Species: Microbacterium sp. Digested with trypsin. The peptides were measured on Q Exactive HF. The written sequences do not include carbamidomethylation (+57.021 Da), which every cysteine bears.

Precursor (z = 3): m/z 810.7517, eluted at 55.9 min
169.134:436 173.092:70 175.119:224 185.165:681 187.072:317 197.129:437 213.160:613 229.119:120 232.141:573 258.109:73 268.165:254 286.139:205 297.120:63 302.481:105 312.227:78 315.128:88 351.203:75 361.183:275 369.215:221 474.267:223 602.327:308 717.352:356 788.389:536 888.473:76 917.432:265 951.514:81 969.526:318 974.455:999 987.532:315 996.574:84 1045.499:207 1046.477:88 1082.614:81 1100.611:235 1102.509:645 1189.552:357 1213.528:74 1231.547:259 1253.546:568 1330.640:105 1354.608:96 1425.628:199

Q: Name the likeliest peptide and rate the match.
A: VIVTKDETTIVEGAGEADQIEGR 0.99

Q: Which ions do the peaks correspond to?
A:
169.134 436 none
173.092 70 none
175.119 224 y1
185.165 681 a2
187.072 317 internal EG
197.129 437 none
213.160 613 b2
229.119 120 y4-NH3(2+)
232.141 573 y2
258.109 73 internal EGA
268.165 254 none
286.139 205 internal VEG
297.120 63 none
302.481 105 none
312.227 78 b3
315.128 88 internal ADQ
351.203 75 none
361.183 275 y3
369.215 221 none
474.267 223 y4
602.327 308 y5
717.352 356 y6
788.389 536 y7
888.473 76 none
917.432 265 y8
951.514 81 none
969.526 318 b9-H2O
974.455 999 y9
987.532 315 b9
996.574 84 none
1045.499 207 y10
1046.477 88 none
1082.614 81 b10-H2O
1100.611 235 b10
1102.509 645 y11
1189.552 357 none
1213.528 74 y12-H2O
1231.547 259 y12
1253.546 568 none
1330.640 105 y13
1354.608 96 none
1425.628 199 none

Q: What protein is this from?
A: Chaperonin GroEL (groL1, A0A4Y4B5C9, Microbacterium maritypicum), residues 321 to 343; the same sequence is also encoded elsewhere (other genes: 1).